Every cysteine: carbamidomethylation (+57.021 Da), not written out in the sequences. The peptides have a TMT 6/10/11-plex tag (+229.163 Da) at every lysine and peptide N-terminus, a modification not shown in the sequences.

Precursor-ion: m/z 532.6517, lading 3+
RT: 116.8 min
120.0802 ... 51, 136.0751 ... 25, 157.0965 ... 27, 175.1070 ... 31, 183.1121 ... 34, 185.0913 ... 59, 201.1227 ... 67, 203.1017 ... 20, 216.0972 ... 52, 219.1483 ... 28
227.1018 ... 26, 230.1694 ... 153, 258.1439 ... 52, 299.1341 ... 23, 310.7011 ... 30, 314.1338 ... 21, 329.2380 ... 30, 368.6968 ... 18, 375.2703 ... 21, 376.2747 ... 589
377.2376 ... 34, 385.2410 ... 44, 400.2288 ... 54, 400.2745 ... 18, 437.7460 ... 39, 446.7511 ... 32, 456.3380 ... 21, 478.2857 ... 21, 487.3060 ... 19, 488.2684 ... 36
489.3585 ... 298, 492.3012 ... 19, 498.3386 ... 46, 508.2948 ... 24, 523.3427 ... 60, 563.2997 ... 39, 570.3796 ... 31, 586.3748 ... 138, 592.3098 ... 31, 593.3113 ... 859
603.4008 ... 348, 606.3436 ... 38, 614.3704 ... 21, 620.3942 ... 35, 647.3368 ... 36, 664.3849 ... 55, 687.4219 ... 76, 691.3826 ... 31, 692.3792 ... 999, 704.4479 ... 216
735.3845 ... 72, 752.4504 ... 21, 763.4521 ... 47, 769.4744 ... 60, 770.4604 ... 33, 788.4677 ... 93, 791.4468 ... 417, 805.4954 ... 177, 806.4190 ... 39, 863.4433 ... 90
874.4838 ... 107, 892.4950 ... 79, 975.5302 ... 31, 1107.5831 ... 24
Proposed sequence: FTDVVTTNLK 99%
Molecular formula: C67[13C]8H124N14[15N]2O21 | Calculated mass: 1594.9336 Da | Explained intensity: 80% | Cleavages seen: 9 of 9 | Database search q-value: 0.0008 | Measured neutral mass: 1594.933 Da | Termini: one end was not made by the enzyme | Stretches of unproven order: none
Labelled peaks: {"120.0802": "imm(F)", "175.1070": "TT-CO internal", "183.1121": "VT-H2O internal", "185.0913": "TT-H2O internal", "201.1227": "VT internal", "203.1017": "TT internal", "216.0972": "TN internal", "230.1694": "tag ion", "376.2747": "y1", "377.2376": "b1", "478.2857": "b2", "489.3585": "y2", "586.3748": "y3-NH3", "593.3113": "b3", "603.4008": "y3", "664.3849": "a4", "687.4219": "y4-NH3", "692.3792": "b4", "704.4479": "y4", "763.4521": "a5", "788.4677": "y5-NH3", "791.4468": "b5", "805.4954": "y5", "874.4838": "b6-H2O", "892.4950": "b6", "975.5302": "b7-H2O", "1107.5831": "b8"}

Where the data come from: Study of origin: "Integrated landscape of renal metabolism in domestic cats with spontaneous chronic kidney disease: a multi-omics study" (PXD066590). The sample was taken from Felis catus. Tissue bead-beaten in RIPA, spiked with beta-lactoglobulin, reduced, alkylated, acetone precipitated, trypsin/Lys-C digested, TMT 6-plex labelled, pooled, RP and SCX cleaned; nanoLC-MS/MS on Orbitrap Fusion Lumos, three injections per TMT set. Experimental condition: material: kidney cortex. Digested with trypsin. The mass spectrometer was Orbitrap Fusion Lumos.